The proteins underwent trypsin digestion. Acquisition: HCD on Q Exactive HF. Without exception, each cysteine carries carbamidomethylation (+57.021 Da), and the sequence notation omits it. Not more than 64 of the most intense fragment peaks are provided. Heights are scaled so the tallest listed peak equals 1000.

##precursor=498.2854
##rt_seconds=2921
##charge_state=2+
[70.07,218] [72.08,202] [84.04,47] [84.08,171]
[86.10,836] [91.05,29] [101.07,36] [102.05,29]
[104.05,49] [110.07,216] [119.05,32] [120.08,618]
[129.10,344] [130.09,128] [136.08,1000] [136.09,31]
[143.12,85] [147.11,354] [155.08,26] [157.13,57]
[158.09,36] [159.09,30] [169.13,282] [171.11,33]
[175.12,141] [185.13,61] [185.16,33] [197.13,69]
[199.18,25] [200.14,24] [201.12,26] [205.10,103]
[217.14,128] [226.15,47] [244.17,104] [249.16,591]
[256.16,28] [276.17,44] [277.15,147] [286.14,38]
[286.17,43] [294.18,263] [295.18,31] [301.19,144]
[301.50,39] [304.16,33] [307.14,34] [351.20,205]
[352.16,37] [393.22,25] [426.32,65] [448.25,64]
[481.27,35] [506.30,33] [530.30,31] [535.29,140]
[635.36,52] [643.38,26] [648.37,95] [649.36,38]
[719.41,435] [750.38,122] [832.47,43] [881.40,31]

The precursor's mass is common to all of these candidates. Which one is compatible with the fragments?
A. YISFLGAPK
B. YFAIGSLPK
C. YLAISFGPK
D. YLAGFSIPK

Candidate C, YLAISFGPK. Totals of matched b and y ions: 4 for A, 2 for B, 7 for C and 5 for D.

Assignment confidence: 99%
Ion assignments: 70.07 [P immonium], 84.08 [K-NH3 immonium], 86.10 [L/I immonium], 120.08 [F immonium], 129.10 [y1-H2O], 130.09 [y1-NH3], 136.08 [Y immonium], 147.11 [y1], 155.08 [int. GP], 157.13 [int. LA-CO], 185.13 [int. LA], 201.12 [int. IS], 205.10 [int. FG], 226.15 [y2-H2O], 244.17 [y2], 249.16 [a2], 277.15 [b2], 301.19 [y3], 351.20 [y7-H2O++], 530.30 [b5-H2O], 535.29 [y5], 648.37 [y6], 719.41 [y7]